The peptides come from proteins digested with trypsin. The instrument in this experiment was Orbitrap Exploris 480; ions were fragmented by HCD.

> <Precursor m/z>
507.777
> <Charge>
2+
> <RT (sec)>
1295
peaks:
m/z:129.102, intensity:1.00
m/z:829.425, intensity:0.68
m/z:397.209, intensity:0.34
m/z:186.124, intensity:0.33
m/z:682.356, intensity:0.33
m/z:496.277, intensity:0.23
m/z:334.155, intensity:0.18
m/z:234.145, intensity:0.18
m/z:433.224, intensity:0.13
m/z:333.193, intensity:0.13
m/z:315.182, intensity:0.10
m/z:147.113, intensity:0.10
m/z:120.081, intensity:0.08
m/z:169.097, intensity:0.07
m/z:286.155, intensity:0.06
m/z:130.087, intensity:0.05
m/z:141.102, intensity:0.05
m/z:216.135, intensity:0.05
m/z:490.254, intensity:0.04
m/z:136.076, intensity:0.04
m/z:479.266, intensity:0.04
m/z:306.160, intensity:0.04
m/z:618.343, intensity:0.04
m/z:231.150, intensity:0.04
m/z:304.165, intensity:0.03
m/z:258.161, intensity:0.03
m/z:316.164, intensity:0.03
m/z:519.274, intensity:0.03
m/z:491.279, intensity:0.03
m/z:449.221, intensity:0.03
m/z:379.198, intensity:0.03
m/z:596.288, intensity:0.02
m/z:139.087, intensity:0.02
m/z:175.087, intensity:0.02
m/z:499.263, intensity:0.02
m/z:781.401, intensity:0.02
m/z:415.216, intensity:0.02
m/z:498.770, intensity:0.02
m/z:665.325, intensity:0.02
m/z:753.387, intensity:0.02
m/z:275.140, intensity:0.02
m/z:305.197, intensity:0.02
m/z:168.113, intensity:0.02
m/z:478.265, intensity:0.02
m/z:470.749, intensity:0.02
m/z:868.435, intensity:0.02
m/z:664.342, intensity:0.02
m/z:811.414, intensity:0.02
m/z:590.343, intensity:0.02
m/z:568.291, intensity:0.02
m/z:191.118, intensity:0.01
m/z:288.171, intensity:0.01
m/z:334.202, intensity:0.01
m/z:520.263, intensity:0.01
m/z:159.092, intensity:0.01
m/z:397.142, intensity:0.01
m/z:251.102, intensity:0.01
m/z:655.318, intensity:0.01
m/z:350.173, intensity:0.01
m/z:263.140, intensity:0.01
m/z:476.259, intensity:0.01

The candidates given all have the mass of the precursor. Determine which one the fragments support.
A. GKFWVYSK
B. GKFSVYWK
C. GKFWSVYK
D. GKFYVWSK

GKFWVYSK, choice A.

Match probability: 0.99
Fragment matches: 147.113 y1 +K; 234.145 y2 +S; 397.209 y3 +Y; 496.277 y4 +V; 682.356 y5 +W; 829.425 y6 +F; 415.216 y6(2+); 479.266 y7(2+) +K; 186.124 b2 +GK; 333.193 b3 +F; 519.274 b4 +W; 618.343 b5 +V; 781.401 b6 +Y; 868.435 b7 +S; 129.102 y1-H2O; 130.087 y1-NH3; 216.135 y2-H2O; 379.198 y3-H2O; 478.265 y4-H2O; 664.342 y5-H2O; 665.325 y5-NH3; 811.414 y6-H2O; 470.749 y7-NH3(2+); 168.113 b2-H2O; 169.097 b2-NH3; 315.182 b3-H2O; 316.164 b3-NH3; 305.197 a3; 491.279 a4; 590.343 a5; 498.770 parent-H2O(2+); 499.263 parent-NH3(2+); 251.102 internal YS; 258.161 internal WV-CO; 263.140 internal VY; 286.155 internal WV; 306.160 internal FW-CO; 334.155 internal FW; 350.173 internal VYS; 433.224 internal FWV; 449.221 internal WVY; 596.288 internal FWVY; 120.081 imm. F; 136.076 imm. Y; 159.092 imm. W